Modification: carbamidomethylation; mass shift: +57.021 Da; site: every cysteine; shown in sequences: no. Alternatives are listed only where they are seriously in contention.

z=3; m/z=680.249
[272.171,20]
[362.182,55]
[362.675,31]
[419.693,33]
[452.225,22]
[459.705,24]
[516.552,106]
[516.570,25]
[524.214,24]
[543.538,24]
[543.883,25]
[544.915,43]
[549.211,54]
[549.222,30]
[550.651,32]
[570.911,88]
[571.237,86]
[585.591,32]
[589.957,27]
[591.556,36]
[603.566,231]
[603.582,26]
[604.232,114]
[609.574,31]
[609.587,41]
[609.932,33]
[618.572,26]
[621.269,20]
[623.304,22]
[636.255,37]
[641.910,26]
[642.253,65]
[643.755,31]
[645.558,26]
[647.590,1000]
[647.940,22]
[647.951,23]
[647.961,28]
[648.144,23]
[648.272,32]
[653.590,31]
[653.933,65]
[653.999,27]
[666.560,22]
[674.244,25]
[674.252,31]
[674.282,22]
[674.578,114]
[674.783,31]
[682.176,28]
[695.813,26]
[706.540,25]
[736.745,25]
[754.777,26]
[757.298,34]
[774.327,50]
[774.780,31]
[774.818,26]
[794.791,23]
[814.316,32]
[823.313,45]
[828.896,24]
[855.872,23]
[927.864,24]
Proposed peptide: DDYPSRGY[+79.9663]S[+79.9663]DRDGYGR
Confidence in the match: 75%
Other contenders: DDYPS[+79.9663]RGY[+79.9663]SDRDGYGR (prob. 15%); DDYPS[+79.9663]RGYS[+79.9663]DRDGYGR (prob. 5%)
These differ only in where the modification sits.
Protein: RNA-binding motif protein, X chromosome (RBMX, P38159); Location: 253-268; Protein's organism: Homo sapiens; Measured neutral mass: 2037.725 Da
Fragment annotation (top candidate): 647.590 p-H3PO4+++; 603.566 y14+++; 604.232 y10-H3PO4++; 674.578 p-NH3+++; 362.182 y6++; 549.211 y13+++; 774.327 y13-H3PO4++; 823.313 y13++; 419.693 y7++; 814.316 y13-H2O++; 774.780 y12++; 641.910 y15+++; 674.244 p-H2O+++; 736.745 b11++; 452.225 y4+

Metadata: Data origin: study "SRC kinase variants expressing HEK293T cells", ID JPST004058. Sample: Homo sapiens. Conditions of this sample: strain: HEK293T; material: cell lysate; extract: TiO2 phosphopeptide enrichment. Digestion enzyme: trypsin.